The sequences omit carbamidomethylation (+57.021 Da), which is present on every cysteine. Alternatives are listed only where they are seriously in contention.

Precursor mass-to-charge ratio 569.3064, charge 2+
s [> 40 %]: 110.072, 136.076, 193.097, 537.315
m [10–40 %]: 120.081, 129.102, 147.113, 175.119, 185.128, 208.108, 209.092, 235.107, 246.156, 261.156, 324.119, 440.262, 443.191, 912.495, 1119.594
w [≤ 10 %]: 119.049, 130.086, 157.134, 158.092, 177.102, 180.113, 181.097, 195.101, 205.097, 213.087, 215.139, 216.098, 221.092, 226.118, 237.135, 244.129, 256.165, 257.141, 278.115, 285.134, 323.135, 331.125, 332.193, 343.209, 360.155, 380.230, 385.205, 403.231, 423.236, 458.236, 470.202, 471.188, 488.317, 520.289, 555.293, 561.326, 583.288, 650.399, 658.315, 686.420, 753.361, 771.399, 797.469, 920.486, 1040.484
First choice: QPDFLPPPAR
Conf.: confident
Alternatives: none in contention
Precursor mass error: +0.4 ppm
Explained intensity: 41%
Cleavages seen: 8 of 9
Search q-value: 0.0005
Measured neutral mass: 1136.598 Da
Peaks accounted for:
120.081  F immonium
158.092  y(1)-NH3
175.119  y(1)
208.108  b(2)-H2O
209.092  b(2)-NH3
213.087  int PD
226.118  b(2)
246.156  y(2)
323.135  b(3)-H2O
324.119  b(3)-NH3
343.209  y(3)
360.155  int PDF
423.236  y(4)-NH3
440.262  y(4)
470.202  b(4)-H2O
471.188  b(4)-NH3
520.289  y(5)-NH3
537.315  y(5)
583.288  b(5)-H2O
650.399  y(6)
797.469  y(7)
912.495  y(8)

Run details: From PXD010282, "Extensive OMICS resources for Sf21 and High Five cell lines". Species listed for the study: Spodoptera frugiperda and Trichoplusia ni. Protease used: trypsin. The peak lists were processed by MaxQuant, which moves fragments of known charge to their 1+ m/z.